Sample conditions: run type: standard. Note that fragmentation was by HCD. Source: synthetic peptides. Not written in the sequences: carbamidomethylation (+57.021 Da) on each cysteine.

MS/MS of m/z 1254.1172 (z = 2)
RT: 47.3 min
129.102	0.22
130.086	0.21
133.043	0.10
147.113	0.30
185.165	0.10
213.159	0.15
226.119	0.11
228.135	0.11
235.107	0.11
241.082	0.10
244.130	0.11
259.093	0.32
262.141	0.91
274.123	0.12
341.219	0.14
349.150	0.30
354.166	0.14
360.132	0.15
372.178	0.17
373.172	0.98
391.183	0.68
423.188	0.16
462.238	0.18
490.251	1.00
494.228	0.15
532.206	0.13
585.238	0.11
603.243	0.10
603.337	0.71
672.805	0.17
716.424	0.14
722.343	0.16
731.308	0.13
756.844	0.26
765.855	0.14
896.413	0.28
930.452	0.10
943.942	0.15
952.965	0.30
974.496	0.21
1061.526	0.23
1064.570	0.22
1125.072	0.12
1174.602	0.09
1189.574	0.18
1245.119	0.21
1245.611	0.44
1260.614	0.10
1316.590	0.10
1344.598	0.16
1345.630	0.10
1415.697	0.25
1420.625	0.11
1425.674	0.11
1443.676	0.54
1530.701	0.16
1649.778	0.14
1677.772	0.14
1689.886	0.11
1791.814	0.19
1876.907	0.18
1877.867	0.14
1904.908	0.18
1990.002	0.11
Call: EELCAQSPRCLVSFNILVEDK
Estimated confidence: high, 99%
Chemical formula: C107H175N29O36S2; Precursor error: +0.1 ppm; Cleavages seen: 17 of 20; Precursor neutral mass: 2506.220 Da
Interpreted peaks: 129.102 is y1-H2O, 130.086 is y1-NH3, 133.043 is C(cam) immonium, 147.113 is y1, 185.165 is int. LV-CO, 213.159 is int. LV, 228.135 is int. NI, 235.107 is int. SF, 241.082 is b2-H2O, 244.130 is y2-H2O, 259.093 is b2, 262.141 is y2, 274.123 is int. LC, 341.219 is int. NIL, 349.150 is int. SFN, 354.166 is b3-H2O, 360.132 is int. CAQ, 372.178 is b3, 373.172 is y3-H2O, 391.183 is y3, 462.238 is int. SFNI, 490.251 is y4, 532.206 is b4, 585.238 is b5-H2O, 603.243 is b5, 603.337 is y5, 672.805 is b11^2, 716.424 is y6, 722.343 is b12^2, 731.308 is b6, 756.844 is b13-H2O^2, 765.855 is b13^2, 896.413 is b15^2, 943.942 is b16-H2O^2, 952.965 is b16^2, 1064.570 is y9, 1125.072 is y19^2, 1189.574 is y20^2, 1245.119 is precursor-H2O^2, 1245.611 is precursor-NH3^2, 1344.598 is b11, 1425.674 is b12-H2O, 1443.676 is b12, 1530.701 is b13, 1649.778 is a14, 1677.772 is b14, 1689.886 is y14, 1791.814 is b15, 1876.907 is a16, 1904.908 is b16